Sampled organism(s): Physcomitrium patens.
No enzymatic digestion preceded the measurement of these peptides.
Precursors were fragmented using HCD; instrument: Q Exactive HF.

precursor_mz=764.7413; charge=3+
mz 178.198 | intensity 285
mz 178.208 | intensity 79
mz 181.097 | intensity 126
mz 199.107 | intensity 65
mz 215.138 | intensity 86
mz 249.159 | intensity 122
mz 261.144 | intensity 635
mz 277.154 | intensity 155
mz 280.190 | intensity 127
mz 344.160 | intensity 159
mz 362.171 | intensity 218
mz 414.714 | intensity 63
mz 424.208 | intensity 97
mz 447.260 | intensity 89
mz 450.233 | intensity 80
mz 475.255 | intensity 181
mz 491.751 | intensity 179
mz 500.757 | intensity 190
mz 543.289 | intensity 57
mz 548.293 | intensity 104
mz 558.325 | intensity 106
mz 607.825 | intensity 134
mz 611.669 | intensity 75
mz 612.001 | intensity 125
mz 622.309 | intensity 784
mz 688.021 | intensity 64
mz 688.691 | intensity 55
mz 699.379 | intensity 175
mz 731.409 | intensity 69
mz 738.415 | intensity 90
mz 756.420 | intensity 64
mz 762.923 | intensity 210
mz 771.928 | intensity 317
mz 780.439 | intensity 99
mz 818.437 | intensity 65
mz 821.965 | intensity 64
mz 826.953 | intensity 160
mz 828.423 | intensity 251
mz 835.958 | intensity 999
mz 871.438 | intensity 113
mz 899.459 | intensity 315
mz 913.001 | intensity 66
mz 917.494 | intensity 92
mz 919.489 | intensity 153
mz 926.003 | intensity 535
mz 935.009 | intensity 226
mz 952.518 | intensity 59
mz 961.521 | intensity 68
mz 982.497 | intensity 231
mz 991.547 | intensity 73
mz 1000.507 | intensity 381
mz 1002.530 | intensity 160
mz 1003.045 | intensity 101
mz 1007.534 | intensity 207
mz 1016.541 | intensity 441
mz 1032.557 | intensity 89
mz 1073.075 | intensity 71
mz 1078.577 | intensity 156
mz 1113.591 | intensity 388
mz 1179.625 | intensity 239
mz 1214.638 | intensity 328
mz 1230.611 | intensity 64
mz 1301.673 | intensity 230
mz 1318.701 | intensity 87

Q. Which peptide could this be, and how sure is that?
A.
1. GVTREGVEATLTSKLQPTYLE [0.99]

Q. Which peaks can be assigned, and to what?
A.
mz,ion
835.958,b16²⁺
622.309,y5
261.144,y2
926.003,b18-H2O²⁺
1016.541,b19²⁺
1113.591,b11
1000.507,b10
1214.638,b12
771.928,b15²⁺
899.459,b9
828.423,b8
1179.625,y10
982.497,b10-H2O
1301.673,b13
935.009,b18²⁺
362.171,internal PTY
762.923,b15-H2O²⁺
1007.534,b19-H2O²⁺
500.757,b10²⁺
475.255,internal PTYL
491.751,b10-H2O²⁺
699.379,b7
826.953,b16-H2O²⁺
344.160,internal PTY-H2O
1078.577,y9
277.154,internal YL
607.825,b12²⁺
181.097,internal PT-H2O
249.159,internal YL-CO
548.293,b11-H2O²⁺
424.208,y3
215.138,internal TL
450.233,b9²⁺
991.547,y8
1073.075,b20²⁺
199.107,internal PT
414.714,b8²⁺
543.289,b5

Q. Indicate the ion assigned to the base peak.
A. m/z 835.958 corresponds to b16²⁺, i.e. the first 16 residues (GVTREGVEATLTSKLQ), charge 2+.

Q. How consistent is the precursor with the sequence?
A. The calculated m/z equals 764.7409; accordingly, the error equals +0.5 ppm.

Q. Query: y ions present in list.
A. y2, y3, y5, y8, y9 and y10.